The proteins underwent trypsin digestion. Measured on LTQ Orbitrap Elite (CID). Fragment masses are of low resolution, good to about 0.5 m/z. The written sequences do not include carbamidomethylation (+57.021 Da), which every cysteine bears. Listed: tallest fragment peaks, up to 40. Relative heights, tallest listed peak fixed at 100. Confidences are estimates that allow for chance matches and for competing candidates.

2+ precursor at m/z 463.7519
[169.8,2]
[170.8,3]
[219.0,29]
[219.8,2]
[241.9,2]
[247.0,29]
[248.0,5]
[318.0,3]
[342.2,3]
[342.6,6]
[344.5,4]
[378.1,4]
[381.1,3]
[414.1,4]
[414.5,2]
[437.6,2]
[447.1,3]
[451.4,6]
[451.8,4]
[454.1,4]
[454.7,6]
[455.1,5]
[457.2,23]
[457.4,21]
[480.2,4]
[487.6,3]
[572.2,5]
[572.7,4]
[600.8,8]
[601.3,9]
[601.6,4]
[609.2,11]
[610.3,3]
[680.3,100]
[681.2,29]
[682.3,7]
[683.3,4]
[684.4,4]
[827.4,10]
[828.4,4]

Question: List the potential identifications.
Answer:
#1 VFAEVFSK - very strong, 99%

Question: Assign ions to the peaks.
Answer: y3 at 381.1; y4 at 480.2; y5 at 609.2; y6 at 680.3; y7 at 827.4; y7^2+ at 414.1; b2 at 247.0; b3 at 318.0; b4 at 447.1; a2 at 219.0; precursor-H2O^2+ at 454.7; y5 iso1 at 610.3; y6 iso1 at 681.2; y7 iso1 at 828.4

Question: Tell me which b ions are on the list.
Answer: b2, b3 and b4.